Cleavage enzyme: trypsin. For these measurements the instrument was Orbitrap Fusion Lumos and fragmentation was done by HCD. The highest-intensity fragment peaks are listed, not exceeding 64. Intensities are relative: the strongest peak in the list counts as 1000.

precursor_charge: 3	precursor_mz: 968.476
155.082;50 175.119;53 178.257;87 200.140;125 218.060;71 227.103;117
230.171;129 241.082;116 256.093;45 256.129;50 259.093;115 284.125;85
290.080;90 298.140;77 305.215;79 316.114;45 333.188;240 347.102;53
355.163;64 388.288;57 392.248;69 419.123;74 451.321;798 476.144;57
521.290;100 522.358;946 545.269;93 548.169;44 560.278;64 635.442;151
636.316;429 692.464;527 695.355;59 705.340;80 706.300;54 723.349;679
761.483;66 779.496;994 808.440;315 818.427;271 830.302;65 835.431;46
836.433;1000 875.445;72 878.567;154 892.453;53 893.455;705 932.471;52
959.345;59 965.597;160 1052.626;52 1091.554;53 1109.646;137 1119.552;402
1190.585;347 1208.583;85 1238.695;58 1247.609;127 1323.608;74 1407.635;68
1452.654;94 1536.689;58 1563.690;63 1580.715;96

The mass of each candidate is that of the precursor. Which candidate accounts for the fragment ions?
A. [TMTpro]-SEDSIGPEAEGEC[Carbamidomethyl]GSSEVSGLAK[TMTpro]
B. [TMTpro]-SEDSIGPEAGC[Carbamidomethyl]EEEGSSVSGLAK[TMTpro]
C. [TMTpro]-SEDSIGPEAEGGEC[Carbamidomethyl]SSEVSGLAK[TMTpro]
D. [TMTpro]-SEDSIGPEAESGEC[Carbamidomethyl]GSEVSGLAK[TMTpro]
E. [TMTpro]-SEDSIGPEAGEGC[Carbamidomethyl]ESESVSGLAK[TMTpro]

Option B, [TMTpro]-SEDSIGPEAGC[Carbamidomethyl]EEEGSSVSGLAK[TMTpro]. Count the b and y ions that match: 15 for A, 21 for B, 14 for C, 14 for D and 16 for E.

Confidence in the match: secure
Interpreted peaks: internal GP 155.082, internal GC[Carbamidomethyl] 218.060, internal PE 227.103, internal EE-H2O 241.082, internal EE 259.093, internal GPE 284.125, internal C[Carbamidomethyl]E 290.080, internal PEA 298.140, intact tag 305.215, internal EEG 316.114, internal GC[Carbamidomethyl]E 347.102, internal GPEA 355.163, b(1) 392.248, internal C[Carbamidomethyl]EE 419.123, y(1) 451.321, internal GC[Carbamidomethyl]EE 476.144, b(2) 521.290, y(2) 522.358, internal C[Carbamidomethyl]EEE 548.169, y(3) 635.442, b(3) 636.316, y(4) 692.464, a(4) 695.355, b(4)-H2O 705.340, b(4) 723.349, y(5)-H2O 761.483, y(5) 779.496, a(5) 808.440, b(5)-H2O 818.427, b(5) 836.433, b(6)-H2O 875.445, y(6) 878.567, b(6) 893.455, y(7) 965.597, y(8) 1052.626, a(8) 1091.554, y(9) 1109.646, b(8) 1119.552, b(9) 1190.585, y(10) 1238.695, b(10) 1247.609, b(11) 1407.635, b(12) 1536.689